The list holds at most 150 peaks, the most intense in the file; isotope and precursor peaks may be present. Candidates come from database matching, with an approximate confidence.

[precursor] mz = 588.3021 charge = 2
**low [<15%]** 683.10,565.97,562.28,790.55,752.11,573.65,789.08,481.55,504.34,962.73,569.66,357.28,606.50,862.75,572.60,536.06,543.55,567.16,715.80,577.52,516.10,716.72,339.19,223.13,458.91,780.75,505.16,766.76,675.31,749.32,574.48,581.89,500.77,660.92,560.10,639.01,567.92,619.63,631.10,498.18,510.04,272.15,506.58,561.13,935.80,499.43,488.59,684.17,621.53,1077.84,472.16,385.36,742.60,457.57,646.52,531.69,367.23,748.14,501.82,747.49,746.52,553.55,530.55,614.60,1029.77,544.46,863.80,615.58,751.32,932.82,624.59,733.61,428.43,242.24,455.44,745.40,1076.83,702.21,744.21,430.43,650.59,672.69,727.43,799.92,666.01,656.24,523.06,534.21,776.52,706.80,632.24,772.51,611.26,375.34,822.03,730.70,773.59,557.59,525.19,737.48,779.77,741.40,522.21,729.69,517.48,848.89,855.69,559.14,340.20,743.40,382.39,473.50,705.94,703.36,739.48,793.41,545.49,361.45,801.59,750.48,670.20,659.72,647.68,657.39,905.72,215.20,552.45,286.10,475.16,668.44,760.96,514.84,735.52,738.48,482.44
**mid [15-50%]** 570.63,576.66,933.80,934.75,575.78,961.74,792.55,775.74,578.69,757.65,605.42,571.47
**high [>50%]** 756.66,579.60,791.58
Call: VDGLWTEVEK [almost certain]
Modifications: none
Monoisotopic mass: 1174.5870 Da
Error: +2.2 ppm
Explained intensity: 21%
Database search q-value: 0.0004
Explained peaks:
375.34: y3
504.34: y4
605.42: y5
791.58: y6
961.74: y8
481.55: y8^2
215.20: b2
385.36: b4
801.59: b7
357.28: a4 or y3-18
579.60: precursor-18^2
606.50: y5 M+1
792.55: y6 M+1
962.73: y8 M+1

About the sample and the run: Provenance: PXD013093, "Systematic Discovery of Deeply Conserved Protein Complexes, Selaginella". This one is from Selaginella moellendorffii. The sample: run type: fraction series; material: green tissue; extract: native protein extract, size exclusion chromatography; fraction: SEC fraction 06. Peptides were generated by digestion with trypsin. The instrument used was Orbitrap Fusion Lumos. Fragments were measured at unit resolution, so match them within 0.5 m/z.